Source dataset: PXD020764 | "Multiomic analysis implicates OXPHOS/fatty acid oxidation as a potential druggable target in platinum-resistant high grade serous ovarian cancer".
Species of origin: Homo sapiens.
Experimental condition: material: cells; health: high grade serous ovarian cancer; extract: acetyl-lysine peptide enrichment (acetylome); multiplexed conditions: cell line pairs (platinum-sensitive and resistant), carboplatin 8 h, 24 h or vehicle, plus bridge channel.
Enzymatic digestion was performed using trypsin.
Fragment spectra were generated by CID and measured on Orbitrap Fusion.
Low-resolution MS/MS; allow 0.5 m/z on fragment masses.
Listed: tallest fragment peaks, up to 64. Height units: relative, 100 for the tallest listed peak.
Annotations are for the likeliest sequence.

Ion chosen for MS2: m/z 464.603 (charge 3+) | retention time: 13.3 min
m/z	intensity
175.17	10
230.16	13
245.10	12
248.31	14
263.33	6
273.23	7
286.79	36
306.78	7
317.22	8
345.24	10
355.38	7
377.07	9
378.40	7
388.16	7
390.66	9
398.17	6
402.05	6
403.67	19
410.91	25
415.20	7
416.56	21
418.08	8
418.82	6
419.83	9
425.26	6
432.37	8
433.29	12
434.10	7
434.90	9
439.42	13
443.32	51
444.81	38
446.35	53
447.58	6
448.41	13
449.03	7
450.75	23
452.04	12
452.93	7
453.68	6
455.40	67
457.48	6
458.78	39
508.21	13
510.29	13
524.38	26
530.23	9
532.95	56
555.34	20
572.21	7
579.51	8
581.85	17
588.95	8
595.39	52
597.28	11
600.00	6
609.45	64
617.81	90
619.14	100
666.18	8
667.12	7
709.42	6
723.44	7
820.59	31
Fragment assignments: 175.17 -> y1; 286.79 -> b3++; 317.22 -> b1; 345.24 -> y2; 410.91 -> y7++; 416.56 -> b2; 458.78 -> p-H2O+++; 508.21 -> y3; 524.38 -> b8++; 555.34 -> b3-NH3; 595.39 -> y4; 609.45 -> b9++; 723.44 -> y6; 820.59 -> y7
Best hit: [TMT6plex]-SVRPGASYK[Acetyl]R
Confidence: 0.99
PTMs: a TMT 6/10/11-plex tag on the N-terminus and acetylation on K9
Molecular formula: C58[13C]4H103N18[15N]O17
Theoretical neutral mass: 1390.7884 Da
Measured neutral mass: 1390.787 Da
Order not fixed by the main ion series: G5-A6